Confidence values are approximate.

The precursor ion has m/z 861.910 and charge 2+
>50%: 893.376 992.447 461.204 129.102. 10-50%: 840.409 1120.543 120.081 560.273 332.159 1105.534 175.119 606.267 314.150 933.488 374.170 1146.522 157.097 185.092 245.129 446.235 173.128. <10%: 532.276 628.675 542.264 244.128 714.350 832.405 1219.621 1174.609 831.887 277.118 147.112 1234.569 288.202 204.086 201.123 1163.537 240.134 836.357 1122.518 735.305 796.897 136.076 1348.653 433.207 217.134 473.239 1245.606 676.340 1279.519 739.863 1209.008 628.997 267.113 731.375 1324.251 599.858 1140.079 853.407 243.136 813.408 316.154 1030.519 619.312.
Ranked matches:
1. SPFEVK(+43.01)VGTEC(+57.02)GNQK - 99%
Mods: carbamylation on K6 and carbamidomethylation on C11 | Intensity explained: 63% | Cleavages seen: 11 of 14 | Source protein: Filamin-A (FLNA, P21333) | Protein positions: 564-578 | Measured neutral mass: 1721.805 Da | Order not shown by the fragments: S1-P2, G12-Q14
Explained peaks: 147.11 y1, 446.24 y4, 606.27 y5, 735.31 y6, 836.36 y7, 893.38 y8, 992.45 y9, 1163.54 y10, 185.09 b2, 332.16 b3, 461.20 b4, 560.27 b5, 731.38 b6, 129.10 y1-H2O, 1146.52 y10-NH3, 1245.61 y11-NH3, 314.15 b3-H2O, 542.26 b5-H2O, 714.35 b6-NH3, 813.41 b7-NH3, 157.10 a2, 433.21 a4, 532.28 a5, 853.41 p-NH3^2+, 217.13 int(PF-CO), 245.13 int(PF), 277.12 int(FE), 374.17 int(PFE), 473.24 int(PFEV), 120.08 F immonium

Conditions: The sample originates from Homo sapiens. Sample conditions: material: saphenous vein tissue; clinical group: normal saphenous vein; extract: 4 M guanidine hydrochloride extract. Cleaved with trypsin. Which fragmentation method? HCD.